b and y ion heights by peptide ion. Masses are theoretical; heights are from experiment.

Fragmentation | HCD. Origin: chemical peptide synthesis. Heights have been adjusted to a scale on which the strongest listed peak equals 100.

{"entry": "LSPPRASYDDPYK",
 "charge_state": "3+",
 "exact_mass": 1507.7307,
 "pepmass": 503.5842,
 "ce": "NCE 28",
 "peak_list": [[147.1128, 6, "y1"], [201.1234, 15, "b2"], [310.1761, 3, "y2"], [407.2289, 30, "y3"], [522.2559, 4, "y4"], [606.2882, 15, "y10 2+"], [654.8146, 100, "y11 2+"], [698.3306, 27, "y12 2+"]]}

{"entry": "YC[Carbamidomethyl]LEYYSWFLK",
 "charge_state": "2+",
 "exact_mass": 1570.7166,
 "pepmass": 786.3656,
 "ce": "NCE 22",
 "peak_list": [[147.1128, 9, "y1"], [260.1969, 7, "y2"], [324.1013, 89, "b2"], [407.2653, 9, "y3"], [437.1853, 26, "b3"], [566.2279, 29, "b4"], [593.3446, 7, "y4"], [624.8186, 2, "y9 2+"], [680.3766, 19, "y5"], [704.8339, 21, "y10 2+"], [729.2913, 11, "b5"], [843.4399, 34, "y6"], [892.3546, 7, "b6"], [979.3866, 3, "b7"], [1006.5033, 49, "y7"], [1135.5459, 57, "y8"], [1165.4659, 2, "b8"], [1248.6299, 100, "y9"], [1312.5343, 2, "b9"], [1408.6606, 5, "y10"], [1425.6184, 3, "b10"]]}

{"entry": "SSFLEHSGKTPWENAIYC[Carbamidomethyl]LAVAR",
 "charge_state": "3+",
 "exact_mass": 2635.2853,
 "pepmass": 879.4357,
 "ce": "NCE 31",
 "peak_list": [[175.0713, 3, "b2"], [175.1190, 23, "y1"], [246.1561, 7, "y2"], [322.1397, 15, "b3"], [416.2616, 13, "y4"], [435.2238, 9, "b4"], [529.3456, 11, "y5"], [564.2664, 6, "b5"], [679.3304, 11, "b12 2+"], [689.3763, 31, "y6"], [701.3253, 10, "b6"], [743.8517, 11, "b13 2+"], [781.8928, 11, "y13 2+"], [788.3574, 12, "b7"], [800.8732, 7, "b14 2+"], [832.4167, 6, "y14 2+"], [836.3917, 22, "b15 2+"], [845.3788, 6, "b8"], [852.4396, 100, "y7"], [892.9338, 10, "b16 2+"], [965.5237, 54, "y8"], [968.4909, 13, "y17 2+"], [973.4738, 13, "b9"], [1036.5608, 23, "y9"], [1037.0204, 23, "y18 2+"], [1074.5215, 7, "b10"], [1101.5416, 13, "y19 2+"], [1150.6038, 35, "y10"], [1279.6464, 21, "y11"], [1465.7256, 10, "y12"], [1562.7784, 14, "y13"]]}

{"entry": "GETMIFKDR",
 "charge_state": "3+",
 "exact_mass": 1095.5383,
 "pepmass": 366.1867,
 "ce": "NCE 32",
 "peak_list": [[175.1190, 74, "y1"], [187.0713, 17, "b2"], [283.1583, 14, "y4 2+"], [288.1190, 2, "b3"], [290.1459, 20, "y2"], [339.7003, 13, "y5 2+"], [405.2206, 8, "y6 2+"], [418.2408, 37, "y3"], [455.7444, 3, "y7 2+"], [565.3093, 100, "y4"], [678.3933, 61, "y5"], [809.4338, 6, "y6"]]}